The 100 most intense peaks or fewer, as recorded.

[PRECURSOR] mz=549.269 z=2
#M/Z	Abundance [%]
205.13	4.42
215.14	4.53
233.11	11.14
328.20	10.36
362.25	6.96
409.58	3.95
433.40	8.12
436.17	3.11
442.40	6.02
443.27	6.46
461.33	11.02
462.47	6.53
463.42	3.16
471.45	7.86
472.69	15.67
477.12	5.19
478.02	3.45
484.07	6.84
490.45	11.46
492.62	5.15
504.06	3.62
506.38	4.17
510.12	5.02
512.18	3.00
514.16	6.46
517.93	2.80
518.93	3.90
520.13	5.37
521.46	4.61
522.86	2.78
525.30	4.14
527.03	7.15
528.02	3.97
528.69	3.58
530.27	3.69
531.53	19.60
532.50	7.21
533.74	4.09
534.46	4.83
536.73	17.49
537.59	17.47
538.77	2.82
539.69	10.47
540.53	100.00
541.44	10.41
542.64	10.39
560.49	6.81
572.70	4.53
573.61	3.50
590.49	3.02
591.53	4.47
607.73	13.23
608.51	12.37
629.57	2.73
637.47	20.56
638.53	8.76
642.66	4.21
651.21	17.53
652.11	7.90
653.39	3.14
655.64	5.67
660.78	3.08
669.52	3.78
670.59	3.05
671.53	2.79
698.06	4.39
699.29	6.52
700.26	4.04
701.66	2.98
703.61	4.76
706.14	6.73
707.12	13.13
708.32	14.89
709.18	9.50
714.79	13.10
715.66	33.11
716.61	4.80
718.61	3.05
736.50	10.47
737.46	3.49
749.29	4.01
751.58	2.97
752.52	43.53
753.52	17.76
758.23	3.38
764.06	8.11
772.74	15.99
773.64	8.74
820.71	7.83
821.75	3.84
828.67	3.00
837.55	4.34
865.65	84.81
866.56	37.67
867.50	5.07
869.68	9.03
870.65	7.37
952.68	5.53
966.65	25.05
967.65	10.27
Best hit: MTLDFQTNK, probability 99%
PTMs: none
Elemental formula: C47H76N12O16S
Cleavages seen: 7 of 8
Taxon: Selaginella moellendorffii
Observed mass: 1096.523 Da
Annotation: y4 490.45, y5 637.47, y6 752.52, y7 865.65, y8 966.65, b2 233.11, b4 461.33, b6 736.50, b7 837.55, b2-H2O 215.14, b5-H2O 590.49, y7++ or a4 433.40, p-H2O++ 540.53, y5 M+1 638.53, b6 M+1 737.46, y6 M+1 753.52, y7 M+1 866.56, y8 M+1 967.65

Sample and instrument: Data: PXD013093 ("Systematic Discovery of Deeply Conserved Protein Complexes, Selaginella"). The sample comes from Selaginella moellendorffii. Conditions of this sample: run type: fraction series; material: green tissue; extract: native protein extract, size exclusion chromatography; fraction: SEC fraction 04. Protein digestion was performed with trypsin. The instrument used was Orbitrap Fusion Lumos. MS2 resolution: low (0.5 m/z tolerance).